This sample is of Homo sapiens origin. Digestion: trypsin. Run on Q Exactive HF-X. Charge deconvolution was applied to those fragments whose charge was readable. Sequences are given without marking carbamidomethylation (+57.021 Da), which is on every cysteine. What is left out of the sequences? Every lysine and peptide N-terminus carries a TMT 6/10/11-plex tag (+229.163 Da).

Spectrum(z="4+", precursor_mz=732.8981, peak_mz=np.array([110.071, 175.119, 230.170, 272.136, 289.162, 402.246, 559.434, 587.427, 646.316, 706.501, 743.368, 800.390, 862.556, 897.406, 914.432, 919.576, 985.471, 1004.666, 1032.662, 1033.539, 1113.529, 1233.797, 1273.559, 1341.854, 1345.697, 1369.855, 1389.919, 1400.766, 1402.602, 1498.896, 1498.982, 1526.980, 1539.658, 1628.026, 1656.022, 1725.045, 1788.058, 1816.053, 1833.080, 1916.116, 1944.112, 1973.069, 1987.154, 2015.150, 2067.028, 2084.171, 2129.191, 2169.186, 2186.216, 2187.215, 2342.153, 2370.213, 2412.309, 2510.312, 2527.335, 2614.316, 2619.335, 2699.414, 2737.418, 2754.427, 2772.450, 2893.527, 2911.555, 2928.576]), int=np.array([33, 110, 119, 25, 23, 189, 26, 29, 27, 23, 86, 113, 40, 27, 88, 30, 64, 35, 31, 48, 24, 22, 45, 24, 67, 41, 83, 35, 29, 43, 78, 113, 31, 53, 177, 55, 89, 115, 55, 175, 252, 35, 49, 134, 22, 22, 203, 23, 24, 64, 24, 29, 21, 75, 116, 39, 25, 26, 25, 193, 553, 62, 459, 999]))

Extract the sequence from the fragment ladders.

Precursor m/z 732.8981 at 4+ works out to 2927.563 Da neutral mass.

y series, read from the C-terminus, starting from water plus a proton (19.018):
y1 175.119: +156.101 = R
y2 289.162: +114.043 = N
y3 402.246: +113.084 = L/I
y5 646.316: +244.070 = a gap that may be D + E, or M(+15.99) + P (this step gives no order)
y6 743.368: +97.052 = P
y7 800.390: +57.022 = G
y8 914.432: +114.042 = N
y9 985.471: +71.039 = A
y10 1113.529: +128.058 = Q
y11 1273.559: +160.030 = C(+57.02)
y12 1402.602: +129.043 = E
y13 1539.658: +137.056 = H
y 2067.028: +527.370 = residues left unassigned
y 2342.153: +275.125 = a gap that may be F + Q (this step gives no order)
MH+ minus the last y ion: 586.42 = K(+229.16) with the terminal +229.16

b ions in order from the N-terminus, measured from a proton (1.007):
b1 587.427: +586.420 = K(+229.16) with the terminal +229.16
b3 862.556: +275.129 = a gap that may be F + Q (this step gives no order)
b4 919.576: +57.020 = G
b5 1032.662: +113.086 = L/I
b6 1389.919: +357.257 = K(+229.16)
b7 1526.980: +137.061 = H
b8 1656.022: +129.042 = E
b9 1816.053: +160.031 = C(+57.02)
b10 1944.112: +128.059 = Q
b11 2015.150: +71.038 = A
b12 2129.191: +114.041 = N
b13 2186.216: +57.025 = G
b15 2412.309: +226.093 = a gap that may be E + P (this step gives no order)
b16 2527.335: +115.026 = D
Gap between the last b ion and the whole peptide (MH+, less water): 383.23 = residues left unassigned

The complement of y 646.316 lies 129.05 from b 2412.309: E

Combined: K{275.129}GLKHECQANGPEDLNR. These steps give only the mass of each gap. L is written for L/I.

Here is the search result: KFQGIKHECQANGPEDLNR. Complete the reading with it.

FQ accounts for the 275.129 gap (calc. 275.127).
Peptide mass: 2927.564 Da (calculated).

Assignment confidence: 0.99
Peaks accounted for: y1 175.119; y2 289.162; y3 402.246; y5 646.316; y6 743.368; y7 800.390; y8 914.432; y9 985.471; y10 1113.529; y11 1273.559; y12 1402.602; y13 1539.658; y16 2067.028; y18 2342.153; b1 587.427; b3 862.556; b4 919.576; b5 1032.662; b6 1389.919; b7 1526.980; b8 1656.022; b9 1816.053; b10 1944.112; b11 2015.150; b12 2129.191; b13 2186.216; b15 2412.309; b16 2527.335; y2-NH3 272.136; y8-NH3 897.406; b13-NH3 2169.186; b16-NH3 2510.312; b18-NH3 2737.418; a1 559.434; a2 706.501; a5 1004.666; a7 1498.982; a8 1628.026; a9 1788.058; a10 1916.116; a11 1987.154; p 2928.576; Imm-H 110.071; whole tag 230.170